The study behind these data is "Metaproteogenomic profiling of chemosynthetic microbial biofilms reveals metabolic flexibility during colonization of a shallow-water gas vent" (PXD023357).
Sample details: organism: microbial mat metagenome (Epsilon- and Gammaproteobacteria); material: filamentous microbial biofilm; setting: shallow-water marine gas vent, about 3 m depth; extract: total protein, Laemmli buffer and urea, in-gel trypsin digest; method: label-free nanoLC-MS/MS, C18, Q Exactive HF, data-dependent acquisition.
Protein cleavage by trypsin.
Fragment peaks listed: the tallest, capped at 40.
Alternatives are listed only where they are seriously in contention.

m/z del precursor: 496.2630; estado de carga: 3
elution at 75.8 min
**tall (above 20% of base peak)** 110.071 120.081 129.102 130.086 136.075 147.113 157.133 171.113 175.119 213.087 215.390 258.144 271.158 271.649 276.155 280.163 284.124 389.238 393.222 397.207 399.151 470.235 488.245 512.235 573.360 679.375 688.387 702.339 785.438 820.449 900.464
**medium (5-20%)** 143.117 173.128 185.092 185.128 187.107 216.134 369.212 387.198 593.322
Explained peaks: 147.113: y1+, 276.155: y2+, 389.238: y3+, 573.360: y5+, 688.387: y6+, 785.438: y7+, 393.222: y7++, 900.464: y8+, 216.134: b2+, 387.198: b4+, 488.245: b5+, 702.339: b7+, 129.102: y1-H2O+, 130.086: y1-NH3+, 258.144: y2-H2O+, 470.235: b5-H2O+, 157.133: int AL-CO, 185.092: int DP-CO, 185.128: int AL, 213.087: int DP, 284.124: int PDA, 397.207: int PDAL, 399.151: int DPDA
Call: SKGNTVDPDALIEK, probability 80%; or SKGNTVDPDAIIEK, probability 20%
These differ only by I and L, which have the same mass.
Neutral mass: 1485.767 Da